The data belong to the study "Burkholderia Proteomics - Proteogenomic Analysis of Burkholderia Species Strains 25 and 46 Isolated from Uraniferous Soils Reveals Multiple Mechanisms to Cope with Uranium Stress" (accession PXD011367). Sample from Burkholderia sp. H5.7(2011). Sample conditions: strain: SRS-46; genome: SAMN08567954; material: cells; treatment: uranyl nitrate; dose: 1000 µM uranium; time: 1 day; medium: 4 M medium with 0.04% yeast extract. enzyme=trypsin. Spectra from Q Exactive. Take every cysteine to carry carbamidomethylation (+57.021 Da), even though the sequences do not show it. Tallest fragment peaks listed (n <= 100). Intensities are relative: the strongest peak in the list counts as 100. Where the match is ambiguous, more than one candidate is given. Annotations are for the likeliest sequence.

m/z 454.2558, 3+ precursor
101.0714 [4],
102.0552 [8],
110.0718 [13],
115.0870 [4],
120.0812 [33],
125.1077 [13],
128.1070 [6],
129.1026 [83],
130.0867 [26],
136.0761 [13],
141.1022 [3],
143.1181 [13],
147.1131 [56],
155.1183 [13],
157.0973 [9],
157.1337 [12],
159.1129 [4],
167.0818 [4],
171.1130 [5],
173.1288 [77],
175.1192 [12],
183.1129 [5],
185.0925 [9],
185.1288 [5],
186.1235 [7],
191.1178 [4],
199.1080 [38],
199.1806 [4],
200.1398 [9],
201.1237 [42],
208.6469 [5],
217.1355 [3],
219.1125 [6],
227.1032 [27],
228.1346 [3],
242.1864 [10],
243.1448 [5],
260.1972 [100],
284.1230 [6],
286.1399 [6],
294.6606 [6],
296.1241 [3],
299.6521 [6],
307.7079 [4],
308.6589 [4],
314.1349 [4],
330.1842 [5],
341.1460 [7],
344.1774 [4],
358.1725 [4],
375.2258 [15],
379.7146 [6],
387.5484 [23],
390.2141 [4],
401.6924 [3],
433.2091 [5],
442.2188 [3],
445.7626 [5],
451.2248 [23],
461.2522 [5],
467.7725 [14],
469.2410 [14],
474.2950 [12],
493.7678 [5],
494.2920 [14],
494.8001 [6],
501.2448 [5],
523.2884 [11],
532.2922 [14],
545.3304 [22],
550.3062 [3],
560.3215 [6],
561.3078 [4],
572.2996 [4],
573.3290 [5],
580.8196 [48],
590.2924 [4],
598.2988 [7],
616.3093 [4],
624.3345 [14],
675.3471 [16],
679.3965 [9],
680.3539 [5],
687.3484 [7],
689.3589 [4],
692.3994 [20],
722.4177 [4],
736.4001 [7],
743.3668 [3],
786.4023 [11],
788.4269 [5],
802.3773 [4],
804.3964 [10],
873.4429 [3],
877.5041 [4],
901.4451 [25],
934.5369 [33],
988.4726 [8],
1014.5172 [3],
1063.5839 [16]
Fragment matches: 102.0552 [immonium E], 120.0812 [immonium F], 129.1026 [y1-18], 130.0867 [y1-17], 143.1181 [int(AV-28)], 147.1131 [y1], 157.0973 [int(SP-28)], 167.0818 [int(SP-18)], 171.1130 [int(AV)], 173.1288 [a2], 183.1129 [b2-18], 185.0925 [int(SP)], 186.1235 [int(GK)], 191.1178 [int(FA-28)], 199.1080 [int(PE-28)], 201.1237 [b2], 219.1125 [int(FA)], 227.1032 [int(PE)], 242.1864 [y2-18], 243.1448 [int(GGK)], 260.1972 [y2], 284.1230 [int(PEG)], 286.1399 [int(AVD)], 296.1241 [int(SPE-18)], 314.1349 [int(SPE)], 341.1460 [int(PEGG)], 375.2258 [y3], 387.5484 [y11^3], 390.2141 [int(GGKF)], 433.2091 [int(FAVD)], 467.7725 [y9^2], 469.2410 [int(PEGGK)], 474.2950 [y4], 493.7678 [b10^2], 523.2884 [y10-18^2], 532.2922 [y10^2], 545.3304 [y5], 580.8196 [y11^2], 616.3093 [int(PEGGKF)], 624.3345 [y12^2], 692.3994 [y6], 934.5369 [y9], 1063.5839 [y10]
Candidate: LSPEGGKFAVDLK (99%)
PTMs: none
Formula: C62H101N15O19
Cleavages seen: 10 of 12
Source protein: Type VI secretion system contractile sheath small subunit (DM43_6206, A0AA88ZC04)
Position in protein: 89-101
Neutral mass: 1359.746 Da